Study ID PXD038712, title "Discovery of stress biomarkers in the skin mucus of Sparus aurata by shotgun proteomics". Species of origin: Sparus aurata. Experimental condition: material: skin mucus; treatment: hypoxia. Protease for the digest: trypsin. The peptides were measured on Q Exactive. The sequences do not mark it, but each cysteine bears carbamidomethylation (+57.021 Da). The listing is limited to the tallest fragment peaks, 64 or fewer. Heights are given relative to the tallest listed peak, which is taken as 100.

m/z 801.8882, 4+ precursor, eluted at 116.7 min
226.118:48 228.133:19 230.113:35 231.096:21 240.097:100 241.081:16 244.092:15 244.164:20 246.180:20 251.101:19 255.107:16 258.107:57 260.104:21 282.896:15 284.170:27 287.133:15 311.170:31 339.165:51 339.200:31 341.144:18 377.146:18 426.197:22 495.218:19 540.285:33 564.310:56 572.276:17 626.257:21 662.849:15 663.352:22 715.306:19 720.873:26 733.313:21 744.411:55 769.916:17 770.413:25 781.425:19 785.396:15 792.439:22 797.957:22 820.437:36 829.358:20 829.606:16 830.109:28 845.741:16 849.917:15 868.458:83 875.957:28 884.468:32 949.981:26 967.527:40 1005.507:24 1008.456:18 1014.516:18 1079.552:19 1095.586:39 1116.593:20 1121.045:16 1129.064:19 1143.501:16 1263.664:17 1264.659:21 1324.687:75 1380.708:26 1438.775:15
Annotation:
- 284.170: y_2+
- 540.285: y_4+
- 781.425: y_6+
- 868.458: y_7+
- 967.527: y_8+
- 1095.586: y_9+
- 1324.687: y_11+
- 662.849: y_11++
- 769.916: y_13++
- 820.437: y_14++
- 884.468: y_15++
- 949.981: y_16++
- 1129.064: y_19++
- 258.107: b_2+
- 733.313: b_7+
- 875.957: y_15-NH3++
- 1005.507: y_17-NH3++
- 240.097: b_2-H2O+
- 241.081: b_2-NH3+
- 339.165: b_3-H2O+
- 426.197: b_4-H2O+
- 715.306: b_7-H2O+
- 230.113: a_2+
- 228.133: internal QV
- 231.096: internal TE
- 260.104: internal QM
- 287.133: internal ASQ
- 377.146: internal SSMA
- 663.352: y_11++ M+1
- 770.413: y_13++ M+1
Peptide candidates:
* EQVSSMASQTEQMQTTITQQVSQIQQHK, probability 0.99
Elemental formula: C130H218N40O50S2
Calculated monoisotopic mass: 3203.5187 Da
Share of listed intensity explained: 56%
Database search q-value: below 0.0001
Precursor neutral mass: 3203.524 Da